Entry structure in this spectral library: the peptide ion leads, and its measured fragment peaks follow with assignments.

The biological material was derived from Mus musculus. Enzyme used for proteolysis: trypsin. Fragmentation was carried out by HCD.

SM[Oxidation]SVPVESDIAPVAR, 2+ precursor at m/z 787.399
136.040 28
143.082 10
154.050 68
169.134 42 VP-CO internal
171.077 10 b2-CH4SO
175.119 12 y1
197.129 34 VP internal
200.038 14
214.086 27
218.048 16
225.221 19
235.075 200 b2
240.098 13
258.110 23 b3-CH4SO
286.086 16
300.119 10
304.096 295 b3-H2O
322.107 131 b3
326.171 11 PVE internal
375.170 88
393.180 68 a4
403.165 144 b4-H2O
413.204 15 PVES internal
421.173 12 b4
442.277 49 y4
513.316 31 y5
528.231 15 PVESD internal
626.398 97 y6
741.428 15 y7
828.459 73 y8
957.503 80 y9
972.526 17
1028.536 15
1029.536 68
1056.568 28 y10
1135.612 12 y11-H2O
1153.622 999 y11
1339.722 65 y13
Confidence: very strong

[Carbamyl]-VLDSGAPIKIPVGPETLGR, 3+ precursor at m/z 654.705
115.087 293 a1
120.081 87
129.102 203
130.065 113
136.076 168
143.082 286 b1
154.123 53
159.092 118
169.134 72
171.150 119
175.119 80 y1
183.149 99 PI-CO internal
186.088 76
211.145 77 PI internal
246.156 60
256.166 76 b2
311.197 68
328.223 98
339.240 235 PIK internal
383.265 54
446.272 73 y4
452.322 136 PIKI internal
497.236 68 b5-H2O
503.256 59
560.279 464
659.347 273
665.303 75
672.366 88 y6
688.918 56 y13 2+
729.389 284 y7
796.463 55 y16 2+
822.411 215
828.455 81 y8
853.976 102 y17 2+
911.018 62
925.510 999 y9
1038.599 154 y10
1141.497 75
1166.692 83 y11
1376.826 63 y13
Confidence: strong

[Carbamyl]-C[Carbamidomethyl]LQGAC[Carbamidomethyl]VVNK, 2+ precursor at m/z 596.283
101.071 118 immonium Q
129.102 224 y1-H2O
133.043 533 immonium C(cam)
147.113 177 y1
159.022 148
176.049 592 a1
182.129 165
183.113 134
199.181 536
200.139 161
204.044 999 b1
226.119 277
227.176 329
246.127 376
261.156 389 y2
272.106 147
289.096 127 GAC[Carbamidomethyl] internal
297.156 123
317.128 285 b2
360.224 238 y3
388.165 166 GAC[Carbamidomethyl]V internal
479.261 226
499.197 138
502.208 125 b4
506.272 498
573.280 110
619.324 144 y5
635.315 129
637.273 145
672.344 115
736.339 128
747.381 704 y7
748.394 460
787.370 204
851.367 221
858.413 305 y8-NH3
875.439 177 y8
900.453 273
964.453 250
988.522 222 y9
Confidence: strong